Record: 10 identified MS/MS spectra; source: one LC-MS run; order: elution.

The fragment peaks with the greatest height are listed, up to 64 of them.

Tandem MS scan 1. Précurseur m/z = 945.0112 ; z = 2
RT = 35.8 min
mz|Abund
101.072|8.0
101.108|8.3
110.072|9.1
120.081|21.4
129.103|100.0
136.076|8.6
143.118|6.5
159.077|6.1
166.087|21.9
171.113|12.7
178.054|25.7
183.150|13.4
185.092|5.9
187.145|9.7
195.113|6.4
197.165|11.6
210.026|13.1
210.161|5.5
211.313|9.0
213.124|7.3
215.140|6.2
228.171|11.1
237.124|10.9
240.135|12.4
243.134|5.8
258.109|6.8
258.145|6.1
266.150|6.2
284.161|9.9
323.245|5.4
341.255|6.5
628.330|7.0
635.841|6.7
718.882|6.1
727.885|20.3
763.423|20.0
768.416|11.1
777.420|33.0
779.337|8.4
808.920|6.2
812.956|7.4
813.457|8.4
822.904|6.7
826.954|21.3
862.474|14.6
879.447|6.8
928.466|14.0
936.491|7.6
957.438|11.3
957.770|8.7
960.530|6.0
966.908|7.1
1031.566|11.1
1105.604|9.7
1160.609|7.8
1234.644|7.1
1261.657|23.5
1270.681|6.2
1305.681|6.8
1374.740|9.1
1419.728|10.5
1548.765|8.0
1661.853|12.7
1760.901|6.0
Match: KVLENAEGARTTPSVVAF
Match confidence: very strong, 99%
Modified residues: none
Error: +1.3 ppm
Residues whose order the peaks leave open: K1-V2, G8-T12, P13-S14
Peak annotations: b15++ at 777.420, y1 at 166.087, imm F at 120.081, b16++ at 826.954, b14++ at 727.885, b17++ at 862.474, y16 at 1661.853, VA internal at 171.113, b15-H2O++ at 768.416, b2 at 228.171, y2 at 237.124, y14 at 1419.728, PSV internal at 284.161, y11 at 1105.604, a1 at 101.108, y15 at 1548.765, precursor-NH3++ at 936.491, y12 at 1234.644, AEG internal at 258.109, y13 at 1305.681, b12++ at 635.841, VA-CO internal at 143.118, b3 at 341.255, b12 at 1270.681, PSV-H2O internal at 266.150, LE-CO internal at 215.140, b14-H2O++ at 718.882, PS internal at 185.092, LE internal at 243.134, b2-H2O at 210.161, b3-H2O at 323.245

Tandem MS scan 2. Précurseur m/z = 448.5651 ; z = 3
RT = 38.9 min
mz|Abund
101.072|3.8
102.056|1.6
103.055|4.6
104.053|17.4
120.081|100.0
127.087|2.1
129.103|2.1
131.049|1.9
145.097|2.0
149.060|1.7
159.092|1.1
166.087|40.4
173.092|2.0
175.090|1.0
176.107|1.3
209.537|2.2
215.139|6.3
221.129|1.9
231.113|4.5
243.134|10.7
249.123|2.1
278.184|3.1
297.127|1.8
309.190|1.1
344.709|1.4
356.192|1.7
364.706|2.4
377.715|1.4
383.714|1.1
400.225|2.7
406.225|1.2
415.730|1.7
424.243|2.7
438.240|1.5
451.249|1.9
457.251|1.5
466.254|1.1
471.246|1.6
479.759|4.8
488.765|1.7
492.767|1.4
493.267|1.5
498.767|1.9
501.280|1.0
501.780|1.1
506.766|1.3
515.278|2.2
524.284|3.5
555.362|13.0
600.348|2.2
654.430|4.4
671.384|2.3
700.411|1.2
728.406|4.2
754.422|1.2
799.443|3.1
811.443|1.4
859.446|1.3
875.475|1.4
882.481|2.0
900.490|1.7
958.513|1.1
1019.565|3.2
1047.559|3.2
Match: KRVSEQFTAMF
Match confidence: very strong, 99%
Modified residues: none
Error: +2.3 ppm
Residues whose order the peaks leave open: K1-E5
Peak annotations: imm F at 120.081, y1 at 166.087, imm M at 104.053, b8-H2O++ at 479.759, FT-H2O internal at 231.113, b6 at 728.406, imm Q at 101.072, b9++ at 524.284, a9 at 1019.565, b9 at 1047.559, b6++ at 364.706, b9-H2O++ at 515.278, b5 at 600.348, FT internal at 249.123, TA internal at 173.092, TA-CO internal at 145.097, FT-CO internal at 221.129, y2 at 297.127, b6-NH3++ at 356.192, b8++ at 488.765, imm E at 102.056, b7++ at 438.240, b7 at 875.475, a6 at 700.411, b8-H2O at 958.513

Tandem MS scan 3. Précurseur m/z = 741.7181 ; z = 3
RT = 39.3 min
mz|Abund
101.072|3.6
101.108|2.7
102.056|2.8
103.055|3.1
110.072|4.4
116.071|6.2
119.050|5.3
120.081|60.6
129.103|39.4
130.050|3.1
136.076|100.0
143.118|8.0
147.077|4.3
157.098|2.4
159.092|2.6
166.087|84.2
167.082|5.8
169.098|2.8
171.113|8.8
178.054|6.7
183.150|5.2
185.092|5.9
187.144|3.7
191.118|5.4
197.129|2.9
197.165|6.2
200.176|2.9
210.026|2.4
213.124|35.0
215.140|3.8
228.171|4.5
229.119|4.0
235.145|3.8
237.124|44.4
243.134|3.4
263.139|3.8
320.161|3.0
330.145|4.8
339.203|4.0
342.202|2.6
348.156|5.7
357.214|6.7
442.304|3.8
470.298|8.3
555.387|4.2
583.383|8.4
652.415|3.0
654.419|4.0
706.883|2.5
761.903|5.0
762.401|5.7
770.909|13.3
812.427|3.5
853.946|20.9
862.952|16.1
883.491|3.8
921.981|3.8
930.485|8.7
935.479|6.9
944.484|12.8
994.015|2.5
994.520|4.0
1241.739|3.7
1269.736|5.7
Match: KVEIIANDQGNRTTPSYVAF
Match confidence: very strong, 99%
Modified residues: none
Error: -0.3 ppm
Residues whose order the peaks leave open: K1-V2, N7-D8, Q9-T14, P15-S16
Peak annotations: imm Y at 136.076, y1 at 166.087, imm F at 120.081, y2 at 237.124, b16-H2O++ at 853.946, b16++ at 862.952, b14++ at 770.909, b17++ at 944.484, VA internal at 171.113, b5 at 583.383, b4 at 470.298, VA-CO internal at 143.118, b17-H2O++ at 935.479, b3 at 357.214, PS internal at 185.092, PS-H2O internal at 167.082, b14-NH3++ at 762.401, PSY internal at 348.156, b14-H2O++ at 761.903, PSY-H2O internal at 330.145, b2 at 228.171, a5 at 555.387, b3-H2O at 339.203, b6 at 654.419, b9-NH3 at 994.520, VE internal at 229.119, a4 at 442.304, EI-CO internal at 215.140, YV internal at 263.139, YV-CO internal at 235.145, b8 at 883.491, imm Q at 101.072, EI internal at 243.134, a2 at 200.176, imm E at 102.056, a1 at 101.108, VEI internal at 342.202, b18++ at 994.015, PS-CO internal at 157.098

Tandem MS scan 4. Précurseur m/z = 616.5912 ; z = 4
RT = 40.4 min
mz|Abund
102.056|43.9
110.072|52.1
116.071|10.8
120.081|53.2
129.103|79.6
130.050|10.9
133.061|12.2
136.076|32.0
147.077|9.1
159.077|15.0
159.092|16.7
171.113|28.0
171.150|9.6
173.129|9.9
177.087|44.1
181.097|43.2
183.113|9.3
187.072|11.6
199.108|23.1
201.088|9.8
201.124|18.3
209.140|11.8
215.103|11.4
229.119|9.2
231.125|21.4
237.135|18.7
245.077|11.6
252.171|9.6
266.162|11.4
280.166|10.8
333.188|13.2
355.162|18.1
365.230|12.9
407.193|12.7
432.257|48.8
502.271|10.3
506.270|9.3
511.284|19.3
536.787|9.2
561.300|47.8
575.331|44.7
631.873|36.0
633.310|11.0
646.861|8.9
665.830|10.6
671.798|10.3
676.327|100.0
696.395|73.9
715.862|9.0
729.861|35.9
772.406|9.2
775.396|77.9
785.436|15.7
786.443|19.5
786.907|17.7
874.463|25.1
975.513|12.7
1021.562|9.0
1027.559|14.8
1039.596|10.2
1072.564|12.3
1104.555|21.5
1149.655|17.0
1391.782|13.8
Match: KHVPRAVFVDLEPTVVDEVRTG
Match confidence: very strong, 99%
Modified residues: none
Error: +3.1 ppm
Residues whose order the peaks leave open: K1-H2, P4-D10, T21-G22
Peak annotations: y6 at 676.327, y7 at 775.396, b12++ at 696.395, imm F at 120.081, imm H at 110.072, y4 at 432.257, y5 at 561.300, b10++ at 575.331, y2 at 177.087, imm E at 102.056, PT-H2O internal at 181.097, b11++ at 631.873, AV internal at 171.113, y8 at 874.463, PT internal at 199.108, b14-H2O++ at 786.443, HV internal at 237.135, TV internal at 201.124, b10 at 1149.655, y2-H2O at 159.077, b12 at 1391.782, y3 at 333.188, b3 at 365.230, y9 at 975.513, y10 at 1072.564, HV-CO internal at 209.140, DE internal at 245.077, VD internal at 215.103, b2 at 266.162, TV-CO internal at 173.129, TV-H2O internal at 183.113, y10++ at 536.787, DL internal at 229.119

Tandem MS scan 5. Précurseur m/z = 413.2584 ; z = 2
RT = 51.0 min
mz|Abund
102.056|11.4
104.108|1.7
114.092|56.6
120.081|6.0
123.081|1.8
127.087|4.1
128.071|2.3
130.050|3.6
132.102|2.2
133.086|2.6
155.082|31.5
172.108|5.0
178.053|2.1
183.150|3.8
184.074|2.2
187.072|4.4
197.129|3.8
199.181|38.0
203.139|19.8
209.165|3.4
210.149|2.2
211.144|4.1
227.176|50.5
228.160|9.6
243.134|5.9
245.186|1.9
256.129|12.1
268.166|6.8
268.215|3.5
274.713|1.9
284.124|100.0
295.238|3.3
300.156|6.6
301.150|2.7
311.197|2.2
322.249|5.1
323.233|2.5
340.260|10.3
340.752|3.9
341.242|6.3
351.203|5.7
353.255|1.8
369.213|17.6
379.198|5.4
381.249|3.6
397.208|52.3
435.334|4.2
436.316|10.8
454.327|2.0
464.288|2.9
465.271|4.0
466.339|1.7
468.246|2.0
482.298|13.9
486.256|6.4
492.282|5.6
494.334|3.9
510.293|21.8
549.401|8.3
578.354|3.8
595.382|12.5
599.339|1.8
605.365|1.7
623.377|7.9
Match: LLLPGELA
Match confidence: very strong, 98%
Modified residues: none
Error: +1.8 ppm
Residues whose order the peaks leave open: P4-G5, L7-A8
Peak annotations: PGE internal at 284.124, LPGE internal at 397.208, b2 at 227.176, a2 at 199.181, y2 at 203.139, a6 at 595.382, imm E at 102.056, b3 at 340.260, b6 at 623.377, LPG internal at 268.166, GEL internal at 300.156, y5 at 486.256, b3-H2O at 322.249, b5 at 494.334, LLPG internal at 381.249, b2-H2O at 209.165, y5-H2O at 468.246, y6 at 599.339, b6-H2O at 605.365, a5 at 466.339

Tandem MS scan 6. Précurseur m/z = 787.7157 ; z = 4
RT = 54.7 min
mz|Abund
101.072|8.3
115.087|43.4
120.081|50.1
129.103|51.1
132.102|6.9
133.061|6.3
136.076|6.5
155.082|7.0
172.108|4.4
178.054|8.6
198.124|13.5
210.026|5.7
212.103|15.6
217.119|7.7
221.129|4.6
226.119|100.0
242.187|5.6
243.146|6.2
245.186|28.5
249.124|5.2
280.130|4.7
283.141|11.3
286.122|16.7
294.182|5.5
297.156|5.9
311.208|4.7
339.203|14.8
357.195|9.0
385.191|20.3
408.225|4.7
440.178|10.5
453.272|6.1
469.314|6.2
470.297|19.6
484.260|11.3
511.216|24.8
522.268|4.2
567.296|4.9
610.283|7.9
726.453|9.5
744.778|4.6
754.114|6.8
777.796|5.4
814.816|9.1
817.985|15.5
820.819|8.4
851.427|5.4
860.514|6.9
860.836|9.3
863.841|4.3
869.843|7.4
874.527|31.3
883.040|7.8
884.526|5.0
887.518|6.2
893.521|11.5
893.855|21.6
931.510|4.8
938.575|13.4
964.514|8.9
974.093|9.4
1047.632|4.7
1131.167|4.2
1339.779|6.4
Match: KIGGIGTVPVGRVETGILKPGMVVTFAPQIL
Match confidence: strong, 90%
Modified residues: none
Error: +2.6 ppm
Residues whose order the peaks leave open: K1-I2, G3-I5, G6-V8, P9-I17, P20-V23, V24-T25, P28-Q29
Peak annotations: imm F at 120.081, b18++ at 874.527, y2 at 245.186, y26+++ at 893.855, PGMV internal at 385.191, y4 at 470.297, PGM internal at 286.122, b17++ at 817.985, b4-NH3 at 339.203, b19++ at 938.575, b27+++ at 893.521, PGMVV internal at 484.260, b8 at 726.453, b25+++ at 820.819, imm Q at 101.072, b26+++ at 869.843, y1 at 132.102, b23+++ at 754.114, b27++ at 1339.779, b5 at 469.314, y4-NH3 at 453.272, APQ internal at 297.156, b2 at 242.187

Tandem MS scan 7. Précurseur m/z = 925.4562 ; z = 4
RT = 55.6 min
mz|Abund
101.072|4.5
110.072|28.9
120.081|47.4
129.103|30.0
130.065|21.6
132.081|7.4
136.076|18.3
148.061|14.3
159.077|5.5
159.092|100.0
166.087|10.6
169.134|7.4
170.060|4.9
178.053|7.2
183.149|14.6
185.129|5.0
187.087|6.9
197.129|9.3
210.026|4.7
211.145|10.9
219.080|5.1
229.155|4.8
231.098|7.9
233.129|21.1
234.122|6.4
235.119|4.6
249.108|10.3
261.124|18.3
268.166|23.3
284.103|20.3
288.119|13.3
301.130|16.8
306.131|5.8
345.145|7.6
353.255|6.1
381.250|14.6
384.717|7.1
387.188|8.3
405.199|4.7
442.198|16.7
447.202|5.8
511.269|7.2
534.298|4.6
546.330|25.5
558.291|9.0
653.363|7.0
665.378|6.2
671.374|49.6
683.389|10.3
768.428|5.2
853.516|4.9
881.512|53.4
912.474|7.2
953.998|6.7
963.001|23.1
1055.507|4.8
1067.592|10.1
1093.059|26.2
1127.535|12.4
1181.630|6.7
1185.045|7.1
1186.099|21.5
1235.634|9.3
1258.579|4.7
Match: KQATELPIWNFDGSSTGQAEGHNSDVMIHPVALF with an M+2 precursor
Match confidence: strong, 90%
Modified residues: none
Residues whose order the peaks leave open: K1-E5, G13-S14, S15-I28, P30-L33
Peak annotations: imm W at 159.092, b8 at 881.512, b6 at 671.374, imm F at 120.081, imm H at 110.072, y5 at 546.330, PVA internal at 268.166, WN internal at 301.130, LP-CO internal at 183.149, PVAL internal at 381.250, y22++ at 1127.535, LP internal at 211.145, y1 at 166.087, y6 at 683.389, b9 at 1067.592, PV internal at 197.129, b5 at 558.291, TE internal at 231.098, PV-CO internal at 169.134, PIWN internal at 511.269, b7++ at 384.717, y23++ at 1185.045, b6-H2O at 653.363, b10 at 1181.630, TG internal at 159.077, b7 at 768.428, AL internal at 185.129, a8 at 853.516, y20++ at 1055.507, y24++ at 1258.579, b9++ at 534.298, HP internal at 235.119, imm Q at 101.072

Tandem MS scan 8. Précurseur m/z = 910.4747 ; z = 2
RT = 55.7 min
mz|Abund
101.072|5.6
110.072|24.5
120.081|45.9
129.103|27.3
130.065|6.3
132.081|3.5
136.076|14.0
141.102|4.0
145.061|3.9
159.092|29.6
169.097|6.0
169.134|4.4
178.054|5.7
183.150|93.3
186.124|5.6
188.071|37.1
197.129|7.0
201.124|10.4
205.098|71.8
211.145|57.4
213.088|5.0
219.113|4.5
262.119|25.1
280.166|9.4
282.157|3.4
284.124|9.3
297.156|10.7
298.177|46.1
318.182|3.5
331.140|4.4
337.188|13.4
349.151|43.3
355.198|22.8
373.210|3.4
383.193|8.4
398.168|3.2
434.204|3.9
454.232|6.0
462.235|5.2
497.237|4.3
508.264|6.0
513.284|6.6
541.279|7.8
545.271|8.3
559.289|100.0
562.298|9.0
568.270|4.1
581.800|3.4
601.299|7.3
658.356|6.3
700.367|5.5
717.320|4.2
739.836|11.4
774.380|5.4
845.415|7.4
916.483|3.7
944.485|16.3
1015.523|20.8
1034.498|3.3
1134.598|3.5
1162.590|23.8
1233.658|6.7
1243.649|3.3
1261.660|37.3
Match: KVGYNPDAVAFVPISGW
Match confidence: very strong, 99%
Modified residues: none
Error: +2.4 ppm
Residues whose order the peaks leave open: K1-N5, P6-D7
Peak annotations: y5 at 559.289, y1 at 205.098, b2-NH3 at 211.145, PIS internal at 298.177, imm F at 120.081, y3 at 349.151, b12 at 1261.660, imm W at 159.092, y2 at 262.119, b11 at 1162.590, PISG internal at 355.198, b10 at 1015.523, b9 at 944.485, imm Y at 136.076, IS internal at 201.124, PIS-H2O internal at 280.166, PDA internal at 284.124, b5 at 562.298, PDAV internal at 383.193, b5-NH3 at 545.271, y5-H2O at 541.279, b8 at 845.415, PDAVAF internal at 601.299, VP internal at 197.129, a12 at 1233.658, y6 at 658.356, b10++ at 508.264, PDAVA internal at 454.232, b7 at 774.380, y4 at 462.235, PD internal at 213.088, AF internal at 219.113, y3-H2O at 331.140, VP-CO internal at 169.134, VGYN internal at 434.204, SG internal at 145.061, a11 at 1134.598, VAF internal at 318.182, b11++ at 581.800, b12-H2O at 1243.649, NPDA internal at 398.168

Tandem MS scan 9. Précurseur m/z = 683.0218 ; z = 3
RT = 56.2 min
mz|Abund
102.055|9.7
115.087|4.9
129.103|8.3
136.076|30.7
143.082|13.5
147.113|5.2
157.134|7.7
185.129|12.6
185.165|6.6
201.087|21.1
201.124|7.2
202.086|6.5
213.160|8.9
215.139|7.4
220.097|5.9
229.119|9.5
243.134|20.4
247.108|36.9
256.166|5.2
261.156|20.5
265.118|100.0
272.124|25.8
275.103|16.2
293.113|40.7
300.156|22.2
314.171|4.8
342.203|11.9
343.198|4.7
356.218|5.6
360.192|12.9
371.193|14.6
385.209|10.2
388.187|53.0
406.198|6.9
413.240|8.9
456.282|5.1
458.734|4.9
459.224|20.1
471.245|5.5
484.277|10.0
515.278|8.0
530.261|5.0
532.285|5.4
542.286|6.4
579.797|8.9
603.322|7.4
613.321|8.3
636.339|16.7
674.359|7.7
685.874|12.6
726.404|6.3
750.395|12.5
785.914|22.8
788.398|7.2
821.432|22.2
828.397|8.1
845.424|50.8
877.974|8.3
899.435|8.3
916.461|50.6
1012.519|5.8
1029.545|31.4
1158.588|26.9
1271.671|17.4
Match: EYLAAEVLELAGNAARDNK
Match confidence: very strong, 99%
Modified residues: none
Error: +2.6 ppm
Residues whose order the peaks leave open: E1-Y2, R16-D17
Peak annotations: a2 at 265.118, b3-H2O at 388.187, y8 at 845.424, y9 at 916.461, b2 at 293.113, y10 at 1029.545, imm Y at 136.076, y11 at 1158.588, AAE internal at 272.124, y15++ at 785.914, AEV internal at 300.156, y16++ at 821.432, AE internal at 201.087, y2 at 261.156, LE internal at 243.134, b4-H2O at 459.224, y12 at 1271.671, y12++ at 636.339, b2-H2O at 275.103, AAEV internal at 371.193, AA internal at 143.082, y13++ at 685.874, LA internal at 185.129, y14++ at 750.395, EVL internal at 342.203, LAAE internal at 385.209, a1 at 102.055, EV internal at 229.119, VL internal at 213.160, AEVL internal at 413.240, y11++ at 579.797, y1-H2O at 129.103, y17++ at 877.974, y9-NH3 at 899.435, y8-NH3 at 828.397, y10++ at 515.278, y6 at 674.359, LA-CO internal at 157.134, LE-CO internal at 215.139, y5 at 603.322, y7 at 788.398, EV-CO internal at 201.124, b3 at 406.198, VL-CO internal at 185.165, y10-NH3 at 1012.519, LEL internal at 356.218, EVLE internal at 471.245, y4 at 532.285, LAA internal at 256.166, y1 at 147.113, b5-H2O at 530.261, y9++ at 458.734, AA-CO internal at 115.087, ELA internal at 314.171

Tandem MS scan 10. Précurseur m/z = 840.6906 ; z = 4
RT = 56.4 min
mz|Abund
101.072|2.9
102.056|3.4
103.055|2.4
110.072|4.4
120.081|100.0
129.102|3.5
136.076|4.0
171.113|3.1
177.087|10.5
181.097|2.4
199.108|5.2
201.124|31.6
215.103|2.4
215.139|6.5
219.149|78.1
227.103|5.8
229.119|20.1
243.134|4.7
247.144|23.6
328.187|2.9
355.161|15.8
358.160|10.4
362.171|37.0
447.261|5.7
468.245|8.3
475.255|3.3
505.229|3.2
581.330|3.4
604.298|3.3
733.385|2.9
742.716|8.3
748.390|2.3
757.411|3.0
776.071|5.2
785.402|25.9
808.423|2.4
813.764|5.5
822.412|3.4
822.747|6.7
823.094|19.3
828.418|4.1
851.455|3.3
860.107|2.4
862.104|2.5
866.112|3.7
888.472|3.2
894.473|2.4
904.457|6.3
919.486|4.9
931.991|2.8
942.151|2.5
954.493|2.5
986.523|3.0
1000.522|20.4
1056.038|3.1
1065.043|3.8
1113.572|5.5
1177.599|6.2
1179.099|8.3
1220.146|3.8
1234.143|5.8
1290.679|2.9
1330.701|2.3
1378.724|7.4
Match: FVDLEPTVVDEVRTGTYRQLFHPEQLITG
Match confidence: strong, 90%
Modified residues: none
Error: +4.0 ppm
Residues whose order the peaks leave open: F1-V2, P6-F21, P23-I27, T28-G29
Peak annotations: imm F at 120.081, a2 at 219.149, b3 at 362.171, TV internal at 201.124, b2 at 247.144, DL internal at 229.119, PEQ internal at 355.161, y2 at 177.087, DLE internal at 358.160, PEQL internal at 468.245, y24++ at 1378.724, IT internal at 215.139, EP internal at 227.103, a4 at 447.261, PT internal at 199.108, y24+++ at 919.486, LE internal at 243.134, imm H at 110.072, imm Y at 136.076, imm E at 102.056, PEQLI internal at 581.330, b5 at 604.298, b4 at 475.255, PT-CO internal at 171.113, y7 at 757.411, VDL internal at 328.187, imm Q at 101.072, VD internal at 215.103, y8 at 894.473, PT-H2O internal at 181.097

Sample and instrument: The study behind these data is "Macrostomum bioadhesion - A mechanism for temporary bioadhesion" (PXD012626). Material from Macrostomum lignano was analysed. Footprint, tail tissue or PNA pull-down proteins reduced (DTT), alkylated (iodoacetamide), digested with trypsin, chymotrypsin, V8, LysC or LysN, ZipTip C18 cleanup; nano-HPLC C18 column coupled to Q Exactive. Sample details: strain: DV1; material: tail tissue; extract: deglycosylated. Proteolysis was carried out with Lys-N. Note that the data were acquired on Q Exactive with HCD fragmentation.